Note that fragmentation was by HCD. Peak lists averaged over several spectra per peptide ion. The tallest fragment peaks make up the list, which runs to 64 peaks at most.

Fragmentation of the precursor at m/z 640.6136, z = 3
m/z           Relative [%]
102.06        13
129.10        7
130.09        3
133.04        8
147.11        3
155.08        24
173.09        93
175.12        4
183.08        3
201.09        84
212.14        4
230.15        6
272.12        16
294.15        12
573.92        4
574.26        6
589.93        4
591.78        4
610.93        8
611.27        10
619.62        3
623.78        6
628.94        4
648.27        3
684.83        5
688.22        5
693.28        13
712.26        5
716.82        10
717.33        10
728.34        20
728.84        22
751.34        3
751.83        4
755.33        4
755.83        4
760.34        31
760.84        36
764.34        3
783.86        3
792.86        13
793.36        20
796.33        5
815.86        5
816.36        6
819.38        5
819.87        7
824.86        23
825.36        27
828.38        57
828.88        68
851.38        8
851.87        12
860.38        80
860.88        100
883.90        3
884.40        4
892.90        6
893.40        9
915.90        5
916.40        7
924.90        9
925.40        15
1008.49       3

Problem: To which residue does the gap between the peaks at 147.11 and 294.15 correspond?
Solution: Measured gap 147.04 versus residue mass 147.04: a match to methionine (M) with oxidation.

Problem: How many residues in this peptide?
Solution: Its length is 15 residues.

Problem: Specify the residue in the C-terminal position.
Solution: Residue: lysine (K).

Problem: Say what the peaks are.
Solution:
imm. E: 102.06
y1-H2O: 129.10
y1-NH3: 130.09
imm. C(cam): 133.04
y1: 147.11
a2: 173.09
b2-H2O: 183.08
b2: 201.09
y2-CH4SO: 230.15
b3: 272.12
y2: 294.15
y13+++: 573.92
y13+++ isotope: 574.26
y9-CH4SO++: 591.78
y9++: 623.78
y5-CH4SO: 648.27
y10-CH4SO++: 684.83
y5: 712.26
y10++: 716.82
y10++ isotope: 717.33
y11-CH4SO++: 728.34
y11-CH4SO++ isotope: 728.84
y11-H2O++: 751.34
y11-NH3++: 751.83
y11++: 760.34
y11++ isotope: 760.84
y12-CH4SO++: 792.86
y12-CH4SO++ isotope: 793.36
y12-H2O++: 815.86
y12-H2O++ isotope: 816.36
y12++: 824.86
y12++ isotope: 825.36
y13-CH4SO++: 828.38
y13-CH4SO++ isotope: 828.88
y13-H2O++: 851.38
y13-NH3++: 851.87
y13++: 860.38
y13++ isotope: 860.88
y14-CH4SO++: 892.90
y14-CH4SO++ isotope: 893.40
y14-H2O++: 915.90
y14-H2O++ isotope: 916.40
y14++: 924.90
y14++ isotope: 925.40

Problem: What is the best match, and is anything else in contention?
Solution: AEAESWYRSKC[Carbamidomethyl]EEM[Oxidation]K (high, 99%)